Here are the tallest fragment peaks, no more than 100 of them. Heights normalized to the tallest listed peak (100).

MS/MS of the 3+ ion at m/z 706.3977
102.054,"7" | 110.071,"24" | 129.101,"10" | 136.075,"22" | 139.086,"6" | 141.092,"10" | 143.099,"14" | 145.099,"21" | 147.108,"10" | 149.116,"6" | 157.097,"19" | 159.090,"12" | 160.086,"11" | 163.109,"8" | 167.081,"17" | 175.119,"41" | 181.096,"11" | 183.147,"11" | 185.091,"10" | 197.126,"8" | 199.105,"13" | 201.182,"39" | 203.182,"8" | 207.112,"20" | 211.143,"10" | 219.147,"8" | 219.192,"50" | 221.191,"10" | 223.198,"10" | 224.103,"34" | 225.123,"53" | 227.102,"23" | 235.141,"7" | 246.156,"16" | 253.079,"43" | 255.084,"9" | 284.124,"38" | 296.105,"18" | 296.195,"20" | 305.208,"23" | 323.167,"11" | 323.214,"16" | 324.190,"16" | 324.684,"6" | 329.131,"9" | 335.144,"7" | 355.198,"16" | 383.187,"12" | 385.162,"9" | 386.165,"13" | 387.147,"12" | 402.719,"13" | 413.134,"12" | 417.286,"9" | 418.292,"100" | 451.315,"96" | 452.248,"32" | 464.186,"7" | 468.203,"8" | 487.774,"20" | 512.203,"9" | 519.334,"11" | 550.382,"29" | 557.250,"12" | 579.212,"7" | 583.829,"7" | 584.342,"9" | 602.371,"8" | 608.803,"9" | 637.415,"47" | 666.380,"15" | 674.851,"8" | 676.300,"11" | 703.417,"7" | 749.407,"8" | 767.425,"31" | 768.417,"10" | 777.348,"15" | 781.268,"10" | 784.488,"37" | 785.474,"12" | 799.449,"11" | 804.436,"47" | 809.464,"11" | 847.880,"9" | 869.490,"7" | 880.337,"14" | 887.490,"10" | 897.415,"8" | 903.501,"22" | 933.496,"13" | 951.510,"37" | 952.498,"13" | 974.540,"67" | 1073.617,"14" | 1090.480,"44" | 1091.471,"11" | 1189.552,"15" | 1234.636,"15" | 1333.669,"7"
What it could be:
- [+304.2054]-LTM[+15.9949]TPSPEGVFSVK[+304.2054], probability 0.99
Modified residues: an iTRAQ 8-plex tag on the N-terminus, oxidation on M3 and an iTRAQ 8-plex tag on K14 | Formula: C81[13C]14H157N21[15N]2O28S | Precursor mass error: +0.6 ppm | Bonds covered: 10 of 13 | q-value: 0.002 | Protein's organism: Penaeus vannamei | Observed mass: 2116.171 Da | Order taken from the database: P5-S6, P7-G9
Matched peaks:
mz,ion
418.292,b1
451.315,y1
637.415,y3
284.124,int(PEG)
784.488,y4
951.510,b6
767.425,b4
550.382,y2
666.380,b3
1234.636,b9
933.496,b6-H2O
519.334,b2
468.203,int(PSPEG)
749.407,b4-H2O
1333.669,b10
102.054,Imm-E
583.829,y8++

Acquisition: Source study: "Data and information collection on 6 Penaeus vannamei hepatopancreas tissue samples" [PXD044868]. The sample was obtained from Penaeus vannamei. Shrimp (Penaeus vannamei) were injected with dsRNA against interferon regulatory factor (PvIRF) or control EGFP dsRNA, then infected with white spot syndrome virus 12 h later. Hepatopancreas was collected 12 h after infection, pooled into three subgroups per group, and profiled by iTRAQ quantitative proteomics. The peptides come from proteins digested with trypsin. Analysis was carried out on Q Exactive HF.